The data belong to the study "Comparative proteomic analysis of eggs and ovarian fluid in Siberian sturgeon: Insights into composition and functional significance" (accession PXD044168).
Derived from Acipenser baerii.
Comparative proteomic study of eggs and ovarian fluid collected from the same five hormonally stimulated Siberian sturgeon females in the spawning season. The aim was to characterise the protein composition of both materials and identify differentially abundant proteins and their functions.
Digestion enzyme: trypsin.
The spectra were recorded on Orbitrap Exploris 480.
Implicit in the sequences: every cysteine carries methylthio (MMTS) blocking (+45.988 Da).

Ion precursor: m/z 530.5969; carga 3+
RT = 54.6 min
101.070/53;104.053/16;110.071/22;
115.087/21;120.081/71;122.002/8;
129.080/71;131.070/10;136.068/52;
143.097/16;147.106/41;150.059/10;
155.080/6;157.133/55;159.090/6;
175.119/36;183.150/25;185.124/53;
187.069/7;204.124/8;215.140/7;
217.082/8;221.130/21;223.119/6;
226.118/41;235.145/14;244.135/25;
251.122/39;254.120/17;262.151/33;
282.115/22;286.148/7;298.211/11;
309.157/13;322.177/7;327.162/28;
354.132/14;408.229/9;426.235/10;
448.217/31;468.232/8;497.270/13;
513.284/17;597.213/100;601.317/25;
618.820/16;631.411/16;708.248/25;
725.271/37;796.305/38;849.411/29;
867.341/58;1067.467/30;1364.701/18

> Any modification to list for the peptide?
No reportable modification.

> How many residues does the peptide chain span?
It has 15 residues.

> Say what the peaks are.
| m/z | ion |
|---|---|
| 101.070 | imm Q |
| 157.133 | a2+ |
| 175.119 | y1+ |
| 262.151 | y2+ |
| 298.211 | b3+ |
| 354.132 | y6-H2O++ |
| 426.235 | PQTV internal |
| 448.217 | y4+ |
| 497.270 | PQTVA internal |
| 597.213 | y5+ |
| 708.248 | y6-NH3+ |
| 725.271 | y6+ |
| 796.305 | y7+ |
| 867.341 | y8+ |
| 1067.467 | y10+ |

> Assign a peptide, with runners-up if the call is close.
ALLPQTVAAQCGESR 0.99

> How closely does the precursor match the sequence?
The calculated value is m/z 530.5973, and the resulting error is -0.8 ppm.

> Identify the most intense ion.
m/z 597.213 corresponds to y5+, i.e. the last 5 residues (CGESR), charge 1+.

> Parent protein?
Zona pellucida sperm-binding protein 3 (A0A345CI04, Acipenser ruthenus), residues 27 to 41 (shared; other genes: 1).